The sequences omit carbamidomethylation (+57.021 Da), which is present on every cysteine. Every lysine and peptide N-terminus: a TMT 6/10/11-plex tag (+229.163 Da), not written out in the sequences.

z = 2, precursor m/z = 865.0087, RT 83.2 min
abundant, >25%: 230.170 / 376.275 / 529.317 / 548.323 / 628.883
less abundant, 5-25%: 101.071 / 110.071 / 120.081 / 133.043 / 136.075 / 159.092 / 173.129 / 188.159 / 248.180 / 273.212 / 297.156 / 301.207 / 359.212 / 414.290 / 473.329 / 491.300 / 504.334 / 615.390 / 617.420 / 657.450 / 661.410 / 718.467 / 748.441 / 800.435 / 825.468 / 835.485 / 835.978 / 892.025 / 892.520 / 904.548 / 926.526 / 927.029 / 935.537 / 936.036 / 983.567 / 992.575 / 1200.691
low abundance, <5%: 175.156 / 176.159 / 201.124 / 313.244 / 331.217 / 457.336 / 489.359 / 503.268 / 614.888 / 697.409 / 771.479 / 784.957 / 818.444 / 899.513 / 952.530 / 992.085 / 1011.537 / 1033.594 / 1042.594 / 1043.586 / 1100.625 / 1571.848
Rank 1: ALDPAQWTIQK
Match probability: 0.99
Mods: only the fixed ones
Monoisotopic mass: 1727.9976 Da
Intensity explained: 47%
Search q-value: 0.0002
Identified fragments: 101.071 is Imm-Q, 159.092 is Imm-W, 230.170 is intact tag, 273.212 is a1, 297.156 is internal PAQ, 301.207 is b1, 376.275 is y1, 414.290 is b2, 504.334 is y2, 529.317 is b3, 617.420 is y3, 697.409 is b5, 718.467 is y4, 825.468 is b6, 904.548 is y5, 1011.537 is b7, 1200.691 is y8

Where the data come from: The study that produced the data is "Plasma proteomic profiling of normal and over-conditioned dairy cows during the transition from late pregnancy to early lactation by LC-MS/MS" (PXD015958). Sample origin: Bos taurus. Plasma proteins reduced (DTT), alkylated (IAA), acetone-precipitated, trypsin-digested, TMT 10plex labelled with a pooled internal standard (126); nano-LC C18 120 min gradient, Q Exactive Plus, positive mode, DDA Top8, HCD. Sample conditions: strain: Holstein; material: blood plasma. Digestion: trypsin. Spectra from Q Exactive Plus.